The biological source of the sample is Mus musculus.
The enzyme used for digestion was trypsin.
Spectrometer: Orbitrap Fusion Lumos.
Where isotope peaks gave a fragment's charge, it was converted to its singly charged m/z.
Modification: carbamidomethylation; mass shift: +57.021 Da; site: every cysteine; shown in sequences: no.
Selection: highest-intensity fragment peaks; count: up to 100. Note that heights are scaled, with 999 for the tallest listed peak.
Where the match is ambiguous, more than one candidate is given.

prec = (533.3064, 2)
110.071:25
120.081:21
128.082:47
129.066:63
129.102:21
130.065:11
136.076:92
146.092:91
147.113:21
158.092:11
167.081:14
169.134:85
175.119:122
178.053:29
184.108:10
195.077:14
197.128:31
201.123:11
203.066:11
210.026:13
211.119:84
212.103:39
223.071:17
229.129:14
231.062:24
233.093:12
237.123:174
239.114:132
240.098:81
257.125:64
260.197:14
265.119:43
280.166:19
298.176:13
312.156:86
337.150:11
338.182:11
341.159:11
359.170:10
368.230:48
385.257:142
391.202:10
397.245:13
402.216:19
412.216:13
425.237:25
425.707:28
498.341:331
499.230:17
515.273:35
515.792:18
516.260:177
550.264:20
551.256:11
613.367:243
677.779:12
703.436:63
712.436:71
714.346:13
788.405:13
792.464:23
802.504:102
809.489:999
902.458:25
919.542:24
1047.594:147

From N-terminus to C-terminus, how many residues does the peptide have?
Its length is 9 residues.

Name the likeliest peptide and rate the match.
QQPVDIPLR
Est. probability: 99%

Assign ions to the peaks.
158.092 [y1-NH3] | 169.134 [int(PV-CO)] | 175.119 [y1] | 197.128 [int(PV)] | 229.129 [a2] | 239.114 [b2-H2O] | 240.098 [b2-NH3] | 257.125 [b2] | 312.156 [int(PVD)] | 337.150 [b3-NH3] | 368.230 [y3-NH3] | 385.257 [y3] | 425.237 [int(PVDI)] | 498.341 [y4] | 550.264 [b5-H2O] | 613.367 [y5] | 712.436 [y6] | 792.464 [y7-NH3] | 809.489 [y7] | 919.542 [y8-H2O]

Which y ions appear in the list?
y1, y3, y4, y5, y6 and y7.

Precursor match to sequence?
The error is +0.4 ppm, given a calculated m/z of 533.3062.

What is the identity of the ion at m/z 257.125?
That peak, m/z 257.125, is b2: the first 2 residues (QQ), charge 1+.

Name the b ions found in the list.
b2.